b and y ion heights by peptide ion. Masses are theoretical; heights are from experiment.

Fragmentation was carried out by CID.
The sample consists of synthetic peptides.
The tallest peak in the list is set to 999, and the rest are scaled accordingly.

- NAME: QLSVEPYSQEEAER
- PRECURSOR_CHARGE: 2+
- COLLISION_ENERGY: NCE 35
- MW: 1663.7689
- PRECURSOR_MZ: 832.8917
# Product m/z,RA,ion
304.16,10,y2
329.18,10,b3
375.20,30,y3
428.25,10,b4
504.24,40,y4
554.75,130,y9++
557.29,90,b5
619.27,40,y10++
633.28,60,y5
668.80,10,y11++
712.32,40,y12++
761.34,50,y6
768.86,40,y13++
817.41,20,b7
848.37,120,y7
1011.44,30,y8
1108.49,999,y9
1237.53,240,y10
1290.58,10,b11
1336.60,40,y11
1423.63,120,y12
1490.66,10,b13
$$$$

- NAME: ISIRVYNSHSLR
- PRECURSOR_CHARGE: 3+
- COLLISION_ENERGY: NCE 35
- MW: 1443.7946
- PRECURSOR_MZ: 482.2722
# Product m/z,RA,ion
175.12,40,y1
201.12,50,b2
256.65,70,y4++
288.20,30,y2
300.17,60,y5++
357.19,30,y6++
375.24,280,y3
423.75,30,b7++
438.72,60,y7++
467.26,30,b8++
512.29,170,y4
535.79,70,b9++
566.30,70,y9++
569.38,20,b5
579.31,30,b10++
599.33,80,y5
622.85,280,y10++
666.36,999,y11++
713.37,40,y6
732.44,40,b6
846.48,60,b7
933.52,60,b8
$$$$

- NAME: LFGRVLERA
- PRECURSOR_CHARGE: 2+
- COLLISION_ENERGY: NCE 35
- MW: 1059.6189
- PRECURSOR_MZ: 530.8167
# Product m/z,RA,ion
246.16,90,y2
261.16,30,b2
287.18,10,b5++
318.18,40,b3
343.72,10,b6++
372.23,20,y6++
375.20,40,y3
400.74,40,y7++
408.24,20,b7++
474.28,80,b4
486.29,999,b8++
488.28,70,y4
573.35,20,b5
587.35,90,y5
686.43,50,b6
743.45,150,y6
800.47,10,y7
815.48,180,b7
$$$$

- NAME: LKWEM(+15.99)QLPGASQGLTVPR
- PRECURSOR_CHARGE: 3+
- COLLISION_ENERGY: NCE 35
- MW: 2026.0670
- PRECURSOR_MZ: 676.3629
# Product m/z,RA,ion
242.19,10,b2
272.17,340,y2
371.24,240,y3
385.73,40,y7++
416.70,20,b6++
429.25,80,y8++
464.76,40,y9++
472.29,430,y4
473.25,230,b7++
521.77,40,b8++
541.80,999,y11++
550.28,50,b9++
557.31,30,b4
585.37,300,y5
598.34,60,y12++
629.32,150,b11++
642.39,589,y6
662.37,50,y13++
693.35,200,b12++
704.34,90,b5
721.86,190,b13++
735.89,20,y14++
770.45,190,y7
778.40,519,b14++
800.41,20,y15++
828.92,529,b15++
832.40,150,b6
857.48,160,y8
878.46,839,b16++
893.45,80,y16++
926.98,10,b17++
928.52,40,y9
945.49,609,b7
985.54,60,y10
1042.54,10,b8
1082.60,160,y11
1099.56,20,b9
1170.60,70,b10
1257.63,20,b11
$$$$

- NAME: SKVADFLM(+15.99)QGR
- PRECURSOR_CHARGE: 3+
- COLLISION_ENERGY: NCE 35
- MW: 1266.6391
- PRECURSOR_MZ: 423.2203
# Product m/z,RA,ion
175.12,20,y1
180.60,20,y3++
216.13,110,b2
232.14,110,y2
254.12,180,y4++
310.66,230,y5++
315.20,30,b3
324.67,40,b6++
360.20,420,y3
381.21,430,b7++
384.20,150,y6++
386.24,130,b4
441.71,210,y7++
454.73,420,b8++
477.23,60,y8++
501.27,90,b5
507.23,999,y4
518.76,110,b9++
526.76,240,y9++
547.27,30,b10++
590.81,10,y10++
620.32,70,y5
648.34,340,b6
761.42,100,b7
908.45,20,b8
$$$$

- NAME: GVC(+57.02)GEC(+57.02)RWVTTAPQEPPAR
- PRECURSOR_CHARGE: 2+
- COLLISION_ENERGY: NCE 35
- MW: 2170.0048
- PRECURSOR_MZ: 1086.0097
# Product m/z,RA,ion
343.21,20,y3
440.26,679,y4
534.28,10,y10++
697.36,10,y6
737.83,20,b13++
754.90,30,y13++
794.42,290,y7
801.86,20,b14++
819.32,70,b7
834.92,480,y14++
865.45,140,y8
866.38,40,b15++
899.44,20,y15++
927.95,130,y16++
963.44,30,b17++
966.50,80,y9
998.95,10,b18++
1005.40,60,b8
1007.96,30,y17++
1057.50,30,y18++
1067.55,320,y10
1104.47,70,b9
1166.62,80,y11
1205.52,40,b10
1306.57,50,b11
1352.70,150,y12
1377.60,200,b12
1474.66,20,b13
1602.72,60,b14
1731.76,999,b15
1996.90,60,b18
$$$$

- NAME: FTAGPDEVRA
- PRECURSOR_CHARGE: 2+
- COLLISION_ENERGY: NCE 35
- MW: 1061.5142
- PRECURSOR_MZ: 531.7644
# Product m/z,RA,ion
246.16,80,y2
249.12,270,b2
320.16,20,b3
343.68,310,y6++
345.22,170,y3
372.19,70,y7++
377.18,150,b4
407.71,480,y8++
458.23,160,y9++
474.23,110,b5
487.24,110,b9++
589.26,60,b6
686.35,509,y6
718.30,40,b7
743.37,589,y7
814.41,999,y8
817.37,30,b8
915.45,50,y9
$$$$

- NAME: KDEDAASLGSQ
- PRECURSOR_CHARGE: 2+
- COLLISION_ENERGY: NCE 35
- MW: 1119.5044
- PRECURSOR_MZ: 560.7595
# Product m/z,RA,ion
234.11,147,y2
244.13,49,b2
291.13,360,y3
315.64,33,b6++
373.17,82,b3
404.21,377,y4
444.21,65,b9++
487.72,82,b10++
488.20,229,b4
491.25,934,y5
630.27,999,b6
633.32,98,y7
717.30,475,b7
748.35,82,y8
830.39,950,b8
887.41,279,b9
974.44,442,b10
992.42,33,y10
$$$$